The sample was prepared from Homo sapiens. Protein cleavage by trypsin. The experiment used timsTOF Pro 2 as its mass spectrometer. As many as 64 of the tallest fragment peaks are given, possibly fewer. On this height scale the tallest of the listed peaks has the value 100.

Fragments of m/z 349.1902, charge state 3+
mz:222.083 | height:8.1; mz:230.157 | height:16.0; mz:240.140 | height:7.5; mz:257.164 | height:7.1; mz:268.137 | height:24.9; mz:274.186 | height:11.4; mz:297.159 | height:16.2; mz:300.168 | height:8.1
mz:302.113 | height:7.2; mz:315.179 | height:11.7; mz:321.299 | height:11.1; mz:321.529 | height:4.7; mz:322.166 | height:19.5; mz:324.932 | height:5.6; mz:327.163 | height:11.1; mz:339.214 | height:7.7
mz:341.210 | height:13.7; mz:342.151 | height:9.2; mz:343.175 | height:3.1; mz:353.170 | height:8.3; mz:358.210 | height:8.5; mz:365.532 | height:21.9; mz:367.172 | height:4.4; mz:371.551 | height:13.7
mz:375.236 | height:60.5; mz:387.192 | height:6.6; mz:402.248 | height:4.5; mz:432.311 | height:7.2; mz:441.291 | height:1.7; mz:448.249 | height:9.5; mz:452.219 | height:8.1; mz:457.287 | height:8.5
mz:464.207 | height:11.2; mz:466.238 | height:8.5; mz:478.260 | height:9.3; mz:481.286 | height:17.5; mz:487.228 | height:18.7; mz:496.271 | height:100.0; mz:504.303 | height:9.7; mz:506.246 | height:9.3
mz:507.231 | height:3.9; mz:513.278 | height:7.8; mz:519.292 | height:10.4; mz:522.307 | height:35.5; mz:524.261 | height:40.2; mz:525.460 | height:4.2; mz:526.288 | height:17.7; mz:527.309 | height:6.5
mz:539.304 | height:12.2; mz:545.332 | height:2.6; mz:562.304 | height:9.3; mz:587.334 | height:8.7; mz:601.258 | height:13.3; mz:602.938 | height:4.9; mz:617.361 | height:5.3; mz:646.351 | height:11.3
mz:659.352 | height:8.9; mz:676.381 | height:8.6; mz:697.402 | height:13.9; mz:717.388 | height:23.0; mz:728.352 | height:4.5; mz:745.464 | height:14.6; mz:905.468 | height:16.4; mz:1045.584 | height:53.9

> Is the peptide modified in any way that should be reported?
Negative.

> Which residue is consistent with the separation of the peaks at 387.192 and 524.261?
Gap of 137.069 observed, consistent with residue mass 137.059 for histidine (H).

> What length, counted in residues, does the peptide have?
8 residues.

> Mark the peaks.
257.164 y2-NH3; 268.137 b2-H2O; 274.186 y2; 327.163 b5-H2O^2; 358.210 y3-NH3; 375.236 y3; 387.192 b3; 487.228 THFT internal; 506.246 b4-H2O; 507.231 b4-NH3; 522.307 y4; 524.261 b4; 659.352 y5

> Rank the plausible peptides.
ERTHFTVR (almost certain, 98%)

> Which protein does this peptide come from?
Large ribosomal subunit protein bL12m (MRPL12, P52815), residues 126 to 133.

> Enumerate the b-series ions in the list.
b3 and b4.